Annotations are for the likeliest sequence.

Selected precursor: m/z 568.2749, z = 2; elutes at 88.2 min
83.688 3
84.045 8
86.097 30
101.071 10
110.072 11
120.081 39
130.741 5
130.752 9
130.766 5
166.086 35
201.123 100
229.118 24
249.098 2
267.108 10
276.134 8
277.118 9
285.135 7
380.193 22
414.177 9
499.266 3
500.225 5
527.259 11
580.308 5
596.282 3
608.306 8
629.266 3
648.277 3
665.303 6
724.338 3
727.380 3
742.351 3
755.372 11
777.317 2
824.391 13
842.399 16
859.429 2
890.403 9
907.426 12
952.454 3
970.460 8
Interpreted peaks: [(166.086, "y1 +F"), (665.303, "y5"), (907.426, "y7 +IE"), (229.118, "b2 +DL"), (608.306, "b5 +IEH"), (755.372, "b6 +F"), (842.399, "b7 +S"), (970.460, "b8 +Q"), (276.134, "y2-H2O"), (277.118, "y2-NH3"), (648.277, "y5-NH3"), (777.317, "y6-NH3"), (890.403, "y7-NH3"), (824.391, "b7-H2O"), (952.454, "b8-H2O"), (201.123, "a2"), (580.308, "a5"), (727.380, "a6"), (249.098, "int EH-H2O"), (267.108, "int EH"), (285.135, "int HF"), (380.193, "int IEH"), (414.177, "int EHF"), (500.225, "int HFSQ"), (527.259, "int IEHF"), (84.045, "immonium E-H2O"), (86.097, "immonium L/I"), (101.071, "immonium Q"), (110.072, "immonium H"), (120.081, "immonium F")]
Sequences that fit: {"DLIEHFSQF": "firm"}
Elemental formula: C53H74N12O16; Mass error: +0.6 ppm; Intensity explained: 92%; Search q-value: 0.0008; Stretches of unproven order: D1-L2, I3-E4

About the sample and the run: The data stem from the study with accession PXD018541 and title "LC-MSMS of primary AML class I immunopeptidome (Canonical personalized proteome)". Taxon: Homo sapiens. The sample: material: leukemic blasts; clinical group: acute myeloid leukemia; extract: MHC class I peptides. Take into account that no protease digestion was applied to these peptides. Acquisition was done on Q Exactive HF.